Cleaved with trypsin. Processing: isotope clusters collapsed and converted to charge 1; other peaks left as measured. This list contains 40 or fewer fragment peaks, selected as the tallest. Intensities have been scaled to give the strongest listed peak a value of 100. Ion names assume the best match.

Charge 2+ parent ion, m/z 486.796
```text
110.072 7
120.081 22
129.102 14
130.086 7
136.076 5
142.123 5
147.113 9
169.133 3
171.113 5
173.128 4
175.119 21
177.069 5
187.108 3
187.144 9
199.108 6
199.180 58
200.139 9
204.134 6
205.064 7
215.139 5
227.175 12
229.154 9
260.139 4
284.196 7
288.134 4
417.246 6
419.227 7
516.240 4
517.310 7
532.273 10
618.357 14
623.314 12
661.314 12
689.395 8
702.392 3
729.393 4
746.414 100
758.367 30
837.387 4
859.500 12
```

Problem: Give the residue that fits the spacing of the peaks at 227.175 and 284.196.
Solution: The interval measures 57.021 and matches glycine (G), residue mass 57.021.

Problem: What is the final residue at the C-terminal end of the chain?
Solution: Arginine [R].

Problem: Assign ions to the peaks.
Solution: y1 +R at 175.119, y4 +TQL at 517.310, y5 +T at 618.357, y6 +A at 689.395, y7 +G at 746.414, y8 +L at 859.500, b2 +LL at 227.175, b3 +G at 284.196, y7-NH3 at 729.393, a2 at 199.180, int LG at 171.113

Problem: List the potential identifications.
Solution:
1. LLGATTQLR, probability 0.99

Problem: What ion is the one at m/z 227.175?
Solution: The peak at m/z 227.175 comes from b2, that is, the first 2 residues (LL), charge 1+.

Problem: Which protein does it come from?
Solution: DNA topoisomerase 2-binding protein 1 (LOC118262823, A0A9R0DUH7, Spodoptera frugiperda), residues 677 to 685; number of other genes with the same peptide: 3.